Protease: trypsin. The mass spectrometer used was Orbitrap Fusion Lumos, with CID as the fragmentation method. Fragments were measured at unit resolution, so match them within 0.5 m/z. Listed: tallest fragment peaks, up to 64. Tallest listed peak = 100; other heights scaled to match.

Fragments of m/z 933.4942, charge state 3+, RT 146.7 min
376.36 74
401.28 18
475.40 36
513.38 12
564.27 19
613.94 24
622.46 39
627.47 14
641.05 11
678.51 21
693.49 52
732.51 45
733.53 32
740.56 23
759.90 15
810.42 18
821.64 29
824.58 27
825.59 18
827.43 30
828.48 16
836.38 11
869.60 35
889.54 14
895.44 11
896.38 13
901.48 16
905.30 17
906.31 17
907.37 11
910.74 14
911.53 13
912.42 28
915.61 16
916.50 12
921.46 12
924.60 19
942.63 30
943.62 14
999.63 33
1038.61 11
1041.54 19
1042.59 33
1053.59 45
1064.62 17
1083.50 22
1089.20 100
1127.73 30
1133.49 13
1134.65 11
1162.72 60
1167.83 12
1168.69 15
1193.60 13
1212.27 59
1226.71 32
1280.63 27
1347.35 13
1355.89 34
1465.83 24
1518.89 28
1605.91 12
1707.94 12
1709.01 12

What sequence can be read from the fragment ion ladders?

The uncharged mass of the precursor at m/z 933.4942 (3+) is 2797.461 Da.

y series | from C-terminus | start H2O + H+ (19.018):
y1 376.36: +357.34 = K(+229.16)
y2 475.40: +99.04 = V
y3 622.46: +147.06 = maybe F, or M(+15.99)
y4 693.49: +71.03 = A
y5 821.64: +128.15 = Q
y7 1064.62: +242.98 = a gap that may be D + Q, or E + N, or G + W, or R + S (this step gives no order)
y8 1193.60: +128.98 = E
y9 1280.63: +87.03 = S
Whole peptide (MH+) minus the last y ion: 1517.84 = residues not identified by this step

b series, reading in from the N-terminus, initial value a proton (1.007):
b 513.38: +512.37 = a gap that may be P + W, after taking off the terminal +229.16 (this step gives no order)
b 627.47: +114.09 = N
b 740.56: +113.09 = L/I
b 999.63: +259.07 = a gap that may be C(+57.02) + V, or M + Q (this step gives no order)
b 1127.73: +128.10 = Q
b 1226.71: +98.98 = V
b 1355.89: +129.18 = E
b 1518.89: +163.00 = Y
b 1605.91: +87.02 = S

The steps fix [gap 512.37]NL[gap 259.07]QVEYSE[gap 242.98]QA[gap 147.06]VK(tmt), where a mass stands for residues that they leave open. L = Leu or Ile.

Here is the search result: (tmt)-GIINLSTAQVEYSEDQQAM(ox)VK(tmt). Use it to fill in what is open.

512.37: (tmt)-GII, 512.353 by calculation
259.07: STA, 259.117 by calculation
242.98: DQ, 243.086 by calculation
147.06: M(ox), 147.035 by calculation
Peptide mass: 2797.457 Da (calculated).

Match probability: 0.99
Annotation: 1089.20 -> b18++; 376.36 -> y1; 1162.72 -> b19++; 1212.27 -> b20++; 693.49 -> y4; 1053.59 -> b17++; 622.46 -> y3; 475.40 -> y2; 1355.89 -> b11; 999.63 -> b8; 1226.71 -> b10; 827.43 -> b6 or y12-H2O++; 1127.73 -> b9; 821.64 -> y5; 1518.89 -> b12; 1280.63 -> y9; 613.94 -> b10++; 740.56 -> b5; 678.51 -> b11++; 1064.62 -> y7; 759.90 -> b12++; 627.47 -> b4; 1193.60 -> y8; 1605.91 -> b13; 513.38 -> b3; 641.05 -> y9++; 836.38 -> y12++